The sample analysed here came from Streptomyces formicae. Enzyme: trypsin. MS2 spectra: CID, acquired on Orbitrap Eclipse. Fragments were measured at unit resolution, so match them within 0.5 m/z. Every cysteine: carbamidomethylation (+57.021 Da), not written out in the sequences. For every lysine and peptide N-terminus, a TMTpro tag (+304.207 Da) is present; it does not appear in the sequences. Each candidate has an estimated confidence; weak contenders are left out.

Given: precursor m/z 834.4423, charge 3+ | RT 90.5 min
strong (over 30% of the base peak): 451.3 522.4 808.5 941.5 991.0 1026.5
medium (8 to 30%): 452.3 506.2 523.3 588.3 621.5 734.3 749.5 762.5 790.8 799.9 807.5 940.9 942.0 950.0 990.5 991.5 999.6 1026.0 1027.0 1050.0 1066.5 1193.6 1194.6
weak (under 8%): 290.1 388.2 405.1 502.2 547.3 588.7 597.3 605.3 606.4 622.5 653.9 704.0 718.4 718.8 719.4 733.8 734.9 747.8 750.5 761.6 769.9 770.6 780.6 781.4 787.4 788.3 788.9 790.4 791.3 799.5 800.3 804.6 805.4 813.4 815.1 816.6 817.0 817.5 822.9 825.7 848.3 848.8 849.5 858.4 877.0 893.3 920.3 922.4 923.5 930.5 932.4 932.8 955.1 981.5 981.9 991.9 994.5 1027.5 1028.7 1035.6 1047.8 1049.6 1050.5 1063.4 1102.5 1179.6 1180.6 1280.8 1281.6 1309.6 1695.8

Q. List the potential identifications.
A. LESDPM(ox)SLSGELDWVAK
Confidence: 99%

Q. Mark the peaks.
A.
- y1, 451.3
- y1 M+1, 452.3
- y2, 522.4
- y2 M+1, 523.3
- b2, 547.3
- b8-H2O++, 588.3
- b8++, 597.3
- y3, 621.5
- y3 M+1, 622.5
- b11++, 734.3
- b4, 749.5
- b4 M+1, 750.5
- b12++, 790.8
- y4, 807.5
- y13++, 877.0
- b14++, 940.9
- b15++, 991.0
- b16++, 1026.5
- y6, 1035.6
- b8, 1193.6
- b8 M+1, 1194.6
- b9, 1280.8
- b9 M+1, 1281.6

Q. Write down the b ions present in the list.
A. b2, b4, b8, b9, b11, b12, b14, b15 and b16.

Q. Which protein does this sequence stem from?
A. Pup ligase PafA-like protein (KY5_1449c, A0A291Q4P5), residues 351 to 367 (not unique: other genes encoding it, 1).

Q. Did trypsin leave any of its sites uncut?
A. None present.